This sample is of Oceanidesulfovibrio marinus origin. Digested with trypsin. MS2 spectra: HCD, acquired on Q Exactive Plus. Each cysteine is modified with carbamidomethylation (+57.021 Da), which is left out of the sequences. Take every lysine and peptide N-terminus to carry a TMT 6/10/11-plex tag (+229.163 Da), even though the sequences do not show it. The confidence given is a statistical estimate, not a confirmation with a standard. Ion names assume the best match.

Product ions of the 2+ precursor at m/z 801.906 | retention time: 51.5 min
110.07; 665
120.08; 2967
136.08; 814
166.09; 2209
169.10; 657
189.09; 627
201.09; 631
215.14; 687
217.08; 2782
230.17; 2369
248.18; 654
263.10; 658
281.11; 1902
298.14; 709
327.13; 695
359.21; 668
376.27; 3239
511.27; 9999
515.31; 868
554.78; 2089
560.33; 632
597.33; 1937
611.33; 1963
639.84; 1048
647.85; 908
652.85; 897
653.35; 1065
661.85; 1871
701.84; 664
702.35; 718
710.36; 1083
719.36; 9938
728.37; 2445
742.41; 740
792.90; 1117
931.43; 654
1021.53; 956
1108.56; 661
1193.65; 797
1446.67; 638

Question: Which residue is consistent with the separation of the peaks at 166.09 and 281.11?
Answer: The gap equals 115.02 and corresponds to aspartate (D), which has a residue mass of 115.03.

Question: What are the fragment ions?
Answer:
| m/z | ion |
|---|---|
| 120.08 | imm(F) |
| 166.09 | y1 |
| 189.09 | int(TD-CO) |
| 215.14 | int(LT) |
| 217.08 | int(TD) |
| 230.17 | whole tag |
| 263.10 | y2-H2O |
| 281.11 | y2 |
| 359.21 | b1 |
| 511.27 | b6++ |
| 515.31 | b2 |
| 554.78 | b7++ |
| 611.33 | b8++ |
| 652.85 | b9-H2O++ |
| 653.35 | b9-H2O++ isotope |
| 661.85 | b9++ |
| 710.36 | b10-H2O++ |
| 719.36 | b10++ |
| 742.41 | b4-NH3 |
| 792.90 | parent-H2O++ |
| 1021.53 | b6 |
| 1108.56 | b7 |

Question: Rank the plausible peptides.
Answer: {"ERPFFDSLTDF": "almost certain, 99%"}